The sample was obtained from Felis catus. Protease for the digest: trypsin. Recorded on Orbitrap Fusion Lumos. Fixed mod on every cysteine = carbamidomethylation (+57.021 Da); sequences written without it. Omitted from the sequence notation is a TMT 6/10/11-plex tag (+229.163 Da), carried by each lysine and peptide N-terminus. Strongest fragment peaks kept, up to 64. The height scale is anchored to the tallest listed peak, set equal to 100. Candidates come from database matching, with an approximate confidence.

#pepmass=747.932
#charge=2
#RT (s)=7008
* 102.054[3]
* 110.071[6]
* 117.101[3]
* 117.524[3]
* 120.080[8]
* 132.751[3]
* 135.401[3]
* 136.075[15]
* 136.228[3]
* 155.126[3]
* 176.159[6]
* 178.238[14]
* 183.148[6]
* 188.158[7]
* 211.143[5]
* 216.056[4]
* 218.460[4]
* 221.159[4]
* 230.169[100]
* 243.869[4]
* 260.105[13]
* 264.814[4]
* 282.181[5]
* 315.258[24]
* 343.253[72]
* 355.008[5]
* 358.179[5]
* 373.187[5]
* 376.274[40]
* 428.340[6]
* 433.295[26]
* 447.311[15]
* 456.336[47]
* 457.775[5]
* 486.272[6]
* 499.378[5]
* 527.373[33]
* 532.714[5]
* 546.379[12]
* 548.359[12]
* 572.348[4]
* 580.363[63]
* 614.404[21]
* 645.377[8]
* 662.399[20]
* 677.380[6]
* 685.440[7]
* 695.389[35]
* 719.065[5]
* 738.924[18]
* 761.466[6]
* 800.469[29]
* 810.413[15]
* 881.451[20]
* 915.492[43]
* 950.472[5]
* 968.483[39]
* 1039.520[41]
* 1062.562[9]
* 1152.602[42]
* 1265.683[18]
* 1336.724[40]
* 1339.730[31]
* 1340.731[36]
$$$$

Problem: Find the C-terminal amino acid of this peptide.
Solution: K (lysine).

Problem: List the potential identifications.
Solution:
1. LLASADDFGK (prob. 0.99)

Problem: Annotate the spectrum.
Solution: immonium F (120.080), whole tag (230.169), a(1) (315.258), b(1) (343.253), y(1) (376.274), a(2) (428.340), y(2) (433.295), b(2) (456.336), a(3) (499.378), b(3) (527.373), y(3) (580.363), b(4) (614.404), y(4)-H2O (677.380), b(5) (685.440), y(4) (695.389), precursor-H2O++ (738.924), b(6) (800.469), y(5) (810.413), y(6) (881.451), b(7) (915.492), y(7)-H2O (950.472), y(7) (968.483), y(8) (1039.520), b(8) (1062.562), y(9) (1152.602)